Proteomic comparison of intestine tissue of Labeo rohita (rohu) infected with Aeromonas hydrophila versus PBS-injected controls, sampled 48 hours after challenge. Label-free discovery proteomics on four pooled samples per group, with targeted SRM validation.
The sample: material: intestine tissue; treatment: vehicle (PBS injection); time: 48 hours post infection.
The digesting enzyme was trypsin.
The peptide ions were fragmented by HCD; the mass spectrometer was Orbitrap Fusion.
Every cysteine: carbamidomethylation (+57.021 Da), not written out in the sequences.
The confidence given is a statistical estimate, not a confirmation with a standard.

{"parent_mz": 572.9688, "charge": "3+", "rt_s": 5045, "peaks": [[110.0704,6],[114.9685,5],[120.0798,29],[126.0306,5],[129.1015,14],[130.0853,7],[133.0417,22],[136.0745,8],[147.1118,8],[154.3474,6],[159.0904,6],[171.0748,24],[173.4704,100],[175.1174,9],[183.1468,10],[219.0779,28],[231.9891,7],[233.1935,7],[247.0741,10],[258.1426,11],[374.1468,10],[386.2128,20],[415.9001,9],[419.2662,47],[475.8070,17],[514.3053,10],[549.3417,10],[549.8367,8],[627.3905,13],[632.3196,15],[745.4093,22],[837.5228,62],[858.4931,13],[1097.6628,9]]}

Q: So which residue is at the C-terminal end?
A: R (arginine).

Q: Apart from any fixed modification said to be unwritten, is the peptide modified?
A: No, nothing to report.

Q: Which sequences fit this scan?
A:
* DMCNVFLPLIKPGGR (prob. 0.99)

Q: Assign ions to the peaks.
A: 837.5228 y8+; 419.2662 y8++; 120.0798 immonium F; 219.0779 a2+; 133.0417 immonium C(cam); 386.2128 y4+; 475.8070 y9++; 627.3905 y6+; 374.1468 internal-CNV; 549.3417 y10++; 247.0741 b2+; 514.3053 y5+; 175.1174 y1+